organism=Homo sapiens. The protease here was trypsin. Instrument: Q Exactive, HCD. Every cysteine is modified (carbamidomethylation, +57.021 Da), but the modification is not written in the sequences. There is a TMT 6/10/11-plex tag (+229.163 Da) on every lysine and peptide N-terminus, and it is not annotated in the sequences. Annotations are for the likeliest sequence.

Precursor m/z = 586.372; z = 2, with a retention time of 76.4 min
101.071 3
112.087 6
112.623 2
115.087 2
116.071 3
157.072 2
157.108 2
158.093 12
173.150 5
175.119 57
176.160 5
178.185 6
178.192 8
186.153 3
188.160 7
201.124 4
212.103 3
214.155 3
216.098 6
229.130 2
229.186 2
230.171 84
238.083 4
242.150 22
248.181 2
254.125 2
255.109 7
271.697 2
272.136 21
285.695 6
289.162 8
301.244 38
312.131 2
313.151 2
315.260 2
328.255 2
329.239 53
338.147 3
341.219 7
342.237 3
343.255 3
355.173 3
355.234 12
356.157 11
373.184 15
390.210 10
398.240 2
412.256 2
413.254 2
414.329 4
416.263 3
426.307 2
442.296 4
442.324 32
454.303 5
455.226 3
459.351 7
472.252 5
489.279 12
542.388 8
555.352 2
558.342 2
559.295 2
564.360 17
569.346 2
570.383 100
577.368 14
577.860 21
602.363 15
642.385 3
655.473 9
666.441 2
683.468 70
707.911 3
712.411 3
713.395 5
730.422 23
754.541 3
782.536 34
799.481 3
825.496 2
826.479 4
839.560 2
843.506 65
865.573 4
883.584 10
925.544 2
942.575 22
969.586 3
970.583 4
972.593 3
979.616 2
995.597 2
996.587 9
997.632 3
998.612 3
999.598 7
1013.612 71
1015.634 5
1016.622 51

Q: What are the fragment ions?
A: y1 (175.119) | y2 (289.162) | y3 (390.210) | y4 (489.279) | y5 (602.363) | y6 (730.422) | y7 (843.506) | b1 (329.239) | b2 (442.324) | b3 (570.383) | b4 (683.468) | b5 (782.536) | b6 (883.584) | b7 (997.632) | y1-H2O (157.108) | y1-NH3 (158.093) | y2-NH3 (272.136) | y3-NH3 (373.184) | y4-NH3 (472.252) | y6-H2O (712.411) | y6-NH3 (713.395) | y7-H2O (825.496) | y7-NH3 (826.479) | y7-H2O++ (413.254) | b4-NH3 (666.441) | b6-H2O (865.573) | b7-H2O (979.616) | a1 (301.244) | a2 (414.329) | a3 (542.388) | a4 (655.473) | a5 (754.541) | prec-H2O++ (577.368) | prec-NH3++ (577.860) | internal VT (201.124) | internal LQ-CO (214.155) | internal TN (216.098) | internal LQ (242.150) | internal QIV (341.219) | internal LQI (355.234) | internal LQIV (454.303) | imm. Q (101.071) | imm. R-NH3 (112.087) | whole tag (230.171)

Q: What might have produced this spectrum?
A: VLQIVTNR [99%]